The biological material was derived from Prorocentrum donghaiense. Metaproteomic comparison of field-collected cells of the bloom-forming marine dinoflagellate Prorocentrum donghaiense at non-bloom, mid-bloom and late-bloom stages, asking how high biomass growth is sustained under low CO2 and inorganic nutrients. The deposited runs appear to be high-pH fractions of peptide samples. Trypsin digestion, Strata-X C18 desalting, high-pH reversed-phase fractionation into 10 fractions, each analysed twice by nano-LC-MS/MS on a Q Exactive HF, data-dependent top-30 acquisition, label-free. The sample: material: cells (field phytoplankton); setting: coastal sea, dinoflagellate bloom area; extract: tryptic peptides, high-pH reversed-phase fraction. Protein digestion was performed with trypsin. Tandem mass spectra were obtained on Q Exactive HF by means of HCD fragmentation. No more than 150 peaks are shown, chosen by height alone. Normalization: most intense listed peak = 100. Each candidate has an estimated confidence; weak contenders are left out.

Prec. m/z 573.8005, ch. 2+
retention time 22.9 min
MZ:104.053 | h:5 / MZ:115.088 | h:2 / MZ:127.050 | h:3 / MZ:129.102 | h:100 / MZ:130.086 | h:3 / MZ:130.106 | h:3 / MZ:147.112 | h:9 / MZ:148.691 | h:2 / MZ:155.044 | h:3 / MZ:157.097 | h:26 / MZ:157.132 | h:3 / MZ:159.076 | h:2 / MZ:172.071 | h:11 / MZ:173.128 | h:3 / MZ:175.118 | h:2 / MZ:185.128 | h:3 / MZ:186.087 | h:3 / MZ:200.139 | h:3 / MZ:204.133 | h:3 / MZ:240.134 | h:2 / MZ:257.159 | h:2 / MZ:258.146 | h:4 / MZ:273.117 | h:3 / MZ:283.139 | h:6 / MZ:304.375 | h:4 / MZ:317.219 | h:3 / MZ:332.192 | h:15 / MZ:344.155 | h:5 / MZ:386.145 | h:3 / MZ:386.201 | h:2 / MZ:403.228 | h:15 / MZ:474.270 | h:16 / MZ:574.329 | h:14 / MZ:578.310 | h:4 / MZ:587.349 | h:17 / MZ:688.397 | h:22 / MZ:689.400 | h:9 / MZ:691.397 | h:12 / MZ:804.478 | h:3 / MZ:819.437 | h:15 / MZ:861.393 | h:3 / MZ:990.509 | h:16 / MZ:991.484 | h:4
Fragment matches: 129.102 a2+, 157.097 b2+, 688.397 y7+, 587.349 y6+, 990.509 y10+, 474.270 y5+, 403.228 y4+, 332.192 y3+, 819.437 y8+, 172.071 int(GN), 147.112 y1+, 689.400 y7+ isotope, 104.053 immonium M, 258.146 y2-NH3+, 130.086 y1-NH3+, 186.087 int(GQ), 130.106 a2+ isotope, 185.128 int(LA), 157.132 int(LA-CO), 386.201 y4-NH3+, 257.159 y2-H2O+
Sequence: GVGNMTLAAGQK
Posterior probability: 0.99
Precursor error: +0.1 ppm | Bond coverage: 8 of 11 | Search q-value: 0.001 | Stretches of unproven order: G1-V2, G3-N4, G10-Q11